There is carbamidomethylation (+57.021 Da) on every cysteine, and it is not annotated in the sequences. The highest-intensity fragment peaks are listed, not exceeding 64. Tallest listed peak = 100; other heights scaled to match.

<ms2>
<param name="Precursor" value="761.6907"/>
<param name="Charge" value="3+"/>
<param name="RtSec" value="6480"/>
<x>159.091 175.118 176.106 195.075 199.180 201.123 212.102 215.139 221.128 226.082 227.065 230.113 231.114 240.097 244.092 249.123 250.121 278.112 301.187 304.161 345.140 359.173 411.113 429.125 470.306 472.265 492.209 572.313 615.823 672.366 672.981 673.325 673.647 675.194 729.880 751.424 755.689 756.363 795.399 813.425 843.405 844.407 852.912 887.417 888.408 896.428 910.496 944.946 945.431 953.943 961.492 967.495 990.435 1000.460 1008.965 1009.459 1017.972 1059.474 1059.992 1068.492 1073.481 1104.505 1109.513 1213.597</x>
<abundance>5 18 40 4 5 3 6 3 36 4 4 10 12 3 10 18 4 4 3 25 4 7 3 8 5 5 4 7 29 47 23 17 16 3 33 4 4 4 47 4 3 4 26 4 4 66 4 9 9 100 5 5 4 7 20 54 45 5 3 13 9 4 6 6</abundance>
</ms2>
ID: FTQDSDMDLSAEIQRLEER
Estimated probability: 0.99
Monoisotopic mass: 2282.0485 Da | Mass error: +0.8 ppm | Bond coverage: 13 of 18 | Protein match: Acetyl-coenzyme A carboxylase carboxyl transferase subunit alpha (accA, A0ABM5LZV7) | Residues: 24-42 | Organism: Bacillus atrophaeus | Stretches of unproven order: A11-E12, I13-E17
Ions assigned: 953.943 y_16^2+ | 896.428 y_15^2+ | 1009.459 y_17-NH3^2+ | 672.366 y_11^2+ | 795.399 y_13^2+ | 1017.972 y_17^2+ | 221.128 a_2 | 729.880 y_12^2+ | 615.823 y_10^2+ | 852.912 y_14^2+ | 304.161 y_2 | 1008.965 y_17-H2O^2+ | 249.123 b_2 | 175.118 y_1 | 1068.492 y_18^2+ | 231.114 b_2-H2O | 244.092 internal-QD | 230.113 internal-TQ | 945.431 y_16-NH3^2+ | 944.946 y_16-H2O^2+ | 359.173 b_3-H2O | 572.313 y_9^2+ | 212.102 internal-TQ-H2O | 472.265 y_7^2+ | 813.425 y_6-NH3 | 345.140 internal-TQD | 887.417 y_15-H2O^2+ | 844.407 y_14-NH3^2+ | 492.209 b_4 | 755.689 precursor-H2O^3+ | 201.123 internal-LS

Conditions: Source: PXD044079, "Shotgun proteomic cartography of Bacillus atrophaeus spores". Material from Bacillus atrophaeus ATCC 9372 was analysed. Experimental condition: strain: ATCC 9372; material: spores; extract: SDS-PAGE single band, trypsin digest. Digested with trypsin. MS used: Q Exactive HF.